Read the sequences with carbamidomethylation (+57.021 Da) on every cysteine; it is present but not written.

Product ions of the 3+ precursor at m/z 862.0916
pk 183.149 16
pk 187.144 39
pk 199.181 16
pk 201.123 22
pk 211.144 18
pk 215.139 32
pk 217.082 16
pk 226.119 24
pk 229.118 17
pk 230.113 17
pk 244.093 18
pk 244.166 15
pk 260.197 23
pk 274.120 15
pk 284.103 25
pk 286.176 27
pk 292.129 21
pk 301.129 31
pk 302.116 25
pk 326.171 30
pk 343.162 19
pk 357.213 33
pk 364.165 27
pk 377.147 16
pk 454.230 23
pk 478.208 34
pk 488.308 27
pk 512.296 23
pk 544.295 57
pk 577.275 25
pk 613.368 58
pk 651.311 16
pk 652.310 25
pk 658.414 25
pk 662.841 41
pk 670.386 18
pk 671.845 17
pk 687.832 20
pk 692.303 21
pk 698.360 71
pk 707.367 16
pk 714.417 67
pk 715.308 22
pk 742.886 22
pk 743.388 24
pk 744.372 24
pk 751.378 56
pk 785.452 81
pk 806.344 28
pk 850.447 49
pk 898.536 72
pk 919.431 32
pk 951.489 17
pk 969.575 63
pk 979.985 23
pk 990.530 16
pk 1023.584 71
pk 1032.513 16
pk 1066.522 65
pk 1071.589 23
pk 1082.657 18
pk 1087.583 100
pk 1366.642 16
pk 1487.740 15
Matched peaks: 260.20: y2 +LK, 187.14: y3²⁺ +L, 488.31: y4 +D, 658.41: y6 +GI, 990.53: y9 +GM[Oxidation]Q, 1087.58: y10 +P, 544.30: y10²⁺, 652.31: b6, 751.38: b7 +V, 850.45: b8 +V, 951.49: b9 +T, 1066.52: b10 +D, 1366.64: b12 +WN, 1023.58: y10-CH4SO, 512.30: y10-CH4SO²⁺, 226.12: b3-NH3, 302.12: PGM[Oxidation] internal, 377.15: GGFD internal
Top candidate: KGGFDFVVTDWNMPGM[Oxidation]QGIDLLK
Posterior probability: 99%
Modified residues: oxidation on M16
Formula: C117H178N28O34S2
Calculated mass: 2583.2502 Da
Error: +1.1 ppm
Bonds covered: 12 of 22
From protein: Chemotaxis protein CheY-3 (cheY, B6EJB9)
Measured neutral mass: 2583.253 Da
Residues whose order the peaks leave open: K1-F6, W11-N12, G15-Q17, G18-I19, L22-K23

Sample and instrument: Sample organism: Aliivibrio salmonicida LFI1238. Conditions of this sample: strain: LFI1238; medium: minimal medium with 1% beta-chitin as sole carbon source; time: mid-exponential phase. Digestion of the proteins employed trypsin. Run on Q Exactive, fragmented with HCD.